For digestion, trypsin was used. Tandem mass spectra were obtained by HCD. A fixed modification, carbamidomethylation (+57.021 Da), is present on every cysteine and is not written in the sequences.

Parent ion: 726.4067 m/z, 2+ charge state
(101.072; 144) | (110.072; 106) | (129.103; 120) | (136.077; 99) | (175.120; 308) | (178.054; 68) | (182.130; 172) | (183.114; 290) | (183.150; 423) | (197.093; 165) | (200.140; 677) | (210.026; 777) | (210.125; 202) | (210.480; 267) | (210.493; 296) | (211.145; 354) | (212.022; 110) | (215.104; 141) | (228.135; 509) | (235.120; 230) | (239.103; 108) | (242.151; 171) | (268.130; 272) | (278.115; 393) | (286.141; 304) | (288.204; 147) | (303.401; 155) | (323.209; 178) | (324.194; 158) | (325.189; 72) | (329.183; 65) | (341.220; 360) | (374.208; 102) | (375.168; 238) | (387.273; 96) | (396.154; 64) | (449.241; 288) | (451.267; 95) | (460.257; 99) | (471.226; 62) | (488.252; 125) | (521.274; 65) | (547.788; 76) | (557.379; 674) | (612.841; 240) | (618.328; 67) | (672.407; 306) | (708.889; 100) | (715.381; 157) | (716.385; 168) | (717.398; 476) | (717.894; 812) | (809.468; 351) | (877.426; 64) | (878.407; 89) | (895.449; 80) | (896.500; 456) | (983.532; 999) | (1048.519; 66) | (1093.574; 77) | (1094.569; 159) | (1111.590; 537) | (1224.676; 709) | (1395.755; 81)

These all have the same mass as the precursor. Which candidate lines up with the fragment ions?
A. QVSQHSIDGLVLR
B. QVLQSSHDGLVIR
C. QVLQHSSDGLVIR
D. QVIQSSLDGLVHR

Candidate B. A count of matched b and y ions gives 8 for A, 13 for B, 11 for C and 9 for D.

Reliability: 0.99
Labelled peaks: y1 = 175.120 | y2 = 288.204 | y3 = 387.273 | y5 = 557.379 | y6 = 672.407 | y7 = 809.468 | y8 = 896.500 | y9 = 983.532 | y10 = 1111.590 | y11 = 1224.676 | y11++ = 612.841 | b2 = 228.135 | b3 = 341.220 | y10-H2O = 1093.574 | y10-NH3 = 1094.569 | y10-NH3++ = 547.788 | b2-H2O = 210.125 | b3-H2O = 323.209 | b3-NH3 = 324.194 | b4-H2O = 451.267 | b8-H2O = 877.426 | b8-NH3 = 878.407 | b10-NH3 = 1048.519 | a1 = 101.072 | a2 = 200.140 | precursor-H2O++ = 717.398 | precursor-NH3++ = 717.894 | int LQ = 242.151 | int DGL = 286.141 | int LQS = 329.183 | imm. H = 110.072